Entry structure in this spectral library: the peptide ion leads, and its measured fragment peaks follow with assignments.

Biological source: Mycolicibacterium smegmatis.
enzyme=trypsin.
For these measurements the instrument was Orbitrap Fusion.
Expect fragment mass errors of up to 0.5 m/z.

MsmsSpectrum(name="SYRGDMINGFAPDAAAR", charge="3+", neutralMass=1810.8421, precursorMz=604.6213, x=[120.24, 129.13, 130.09, 136.07, 143.24, 159.07, 173.11, 175.08, 185.11, 213.18, 232.12, 243.17, 284.12, 294.18, 300.73, 311.05, 317.39, 388.21, 389.40, 398.43, 460.03, 497.53, 503.27, 506.80, 574.43, 579.30, 600.33, 601.35, 671.36, 672.41, 710.32, 711.31, 795.60, 823.43, 824.47, 875.54, 966.53, 994.47, 995.49, 1111.51], I=[3052, 1829, 2085, 1359, 1263, 1603, 1511, 2883, 2925, 2146, 1732, 1171, 1759, 1466, 6304, 1255, 1498, 6206, 1632, 1367, 1118, 2299, 2466, 1228, 1141, 2578, 10000, 1715, 3381, 1193, 3267, 1647, 1365, 3364, 1470, 1267, 1181, 2534, 1719, 1285], ann=["imm(F)", "", "", "imm(Y)", "", "y3++", "", "y1", "", "", "", "", "", "", "y6++", "", "", "y4", "y4 M+1", "", "", "", "y5", "", "", "b5", "y6", "y6 M+1", "y7", "y7 M+1", "b6", "b6 M+1", "", "b7", "b7 M+1", "y9", "", "b9", "b9 M+1", ""])
Conf.: 99%

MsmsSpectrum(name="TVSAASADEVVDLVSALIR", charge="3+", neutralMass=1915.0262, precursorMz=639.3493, x=[129.15, 157.08, 159.08, 173.12, 175.08, 185.13, 199.18, 201.13, 215.14, 229.12, 244.87, 271.22, 272.14, 288.22, 328.17, 385.15, 401.32, 412.36, 430.20, 472.30, 473.27, 481.11, 486.31, 499.39, 559.40, 560.34, 658.42, 659.47, 703.37, 713.26, 771.57, 772.65, 814.51, 832.39, 886.58, 887.54, 888.45, 913.48, 985.63, 986.54], I=[939, 812, 1160, 9502, 2413, 1077, 1001, 3794, 1317, 850, 1160, 1249, 1120, 1277, 1000, 1004, 1552, 801, 843, 2458, 1084, 1000, 780, 814, 10000, 3137, 7026, 2076, 1559, 771, 2820, 872, 1595, 1313, 5898, 3176, 765, 776, 3545, 1755], ann=["", "y1-H2O", "", "a2", "y1", "", "", "b2", "", "", "", "y2-NH3", "", "y2 or b3", "", "", "y3", "", "b5", "y4", "", "", "", "", "y5", "y5 M+1", "y6", "y6 M+1", "b8", "", "y7", "y7 M+1", "", "b9", "y8", "y8 M+1", "", "b10-H2O", "y9", "y9 M+1"])
Conf.: 99%

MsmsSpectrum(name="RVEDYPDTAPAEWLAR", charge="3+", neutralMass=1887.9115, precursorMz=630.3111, x=[136.09, 141.11, 169.10, 175.17, 213.07, 246.28, 296.19, 298.13, 359.30, 385.23, 421.90, 465.94, 483.27, 484.22, 488.63, 500.26, 501.30, 545.32, 546.29, 663.38, 664.39, 674.42, 675.36, 745.40, 746.42, 842.47, 843.47, 844.50, 875.37, 876.45, 913.56, 932.45, 958.49, 959.48, 976.46, 977.44, 1019.57, 1020.52, 1047.54, 1048.51], I=[1224, 1670, 1921, 1565, 1824, 698, 3105, 1882, 913, 626, 3770, 580, 594, 917, 573, 5396, 1594, 2334, 931, 6636, 2861, 2817, 1094, 3066, 1442, 10000, 4590, 1119, 3354, 1808, 736, 692, 1807, 1198, 1194, 671, 1366, 707, 1447, 1058], ann=["imm(Y)", "", "", "y1", "", "y2", "", "", "y3", "b3", "y7++", "", "b4-NH3", "", "b8++", "b4", "b4 M+1", "y4", "y4 M+1", "b5", "b5 M+1", "y5", "y5 M+1", "y6", "y6 M+1", "y7", "y7 M+1", "", "b7", "b7 M+1", "y8", "", "b8-H2O", "b8-H2O M+1", "b8", "b8 M+1", "", "", "b9", "b9 M+1"])
Conf.: 99%